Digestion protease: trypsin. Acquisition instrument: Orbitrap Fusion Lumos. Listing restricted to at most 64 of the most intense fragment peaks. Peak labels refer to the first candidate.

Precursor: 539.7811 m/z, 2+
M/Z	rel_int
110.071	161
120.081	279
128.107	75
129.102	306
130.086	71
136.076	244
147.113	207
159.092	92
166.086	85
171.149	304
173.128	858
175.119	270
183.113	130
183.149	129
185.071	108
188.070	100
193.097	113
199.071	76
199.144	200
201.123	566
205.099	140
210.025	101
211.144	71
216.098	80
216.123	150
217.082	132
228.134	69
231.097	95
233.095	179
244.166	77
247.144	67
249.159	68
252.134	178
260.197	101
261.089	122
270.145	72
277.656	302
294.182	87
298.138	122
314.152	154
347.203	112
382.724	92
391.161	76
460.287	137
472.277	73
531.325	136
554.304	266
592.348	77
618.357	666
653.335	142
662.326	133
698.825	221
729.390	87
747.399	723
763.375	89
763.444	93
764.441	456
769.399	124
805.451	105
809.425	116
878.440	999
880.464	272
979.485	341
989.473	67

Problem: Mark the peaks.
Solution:
y1+: 175.119
y3+: 347.203
y4+: 460.287
y5+: 531.325
y6+: 618.357
y7+: 747.399
y8+: 878.440
y9+: 979.485
b2+: 201.123
y7-H2O+: 729.390
b2-H2O+: 183.113
b3-H2O+: 314.152
a2+: 173.128
int(ES-H2O): 199.071
int(TM-CO): 205.099
int(ES): 217.082
int(TM): 233.095
int(ME): 261.089

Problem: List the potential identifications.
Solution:
1) VTMESALTAR (high, 99%)

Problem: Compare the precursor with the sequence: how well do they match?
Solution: The calculated value is m/z 539.7817, and the resulting error is -1.1 ppm.

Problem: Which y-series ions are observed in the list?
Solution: y1, y3, y4, y5, y6, y7, y8 and y9.

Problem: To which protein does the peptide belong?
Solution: Unconventional myosin-Ic (MYO1C, O00159), residues 34 to 43.

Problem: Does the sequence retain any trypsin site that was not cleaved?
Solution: None present.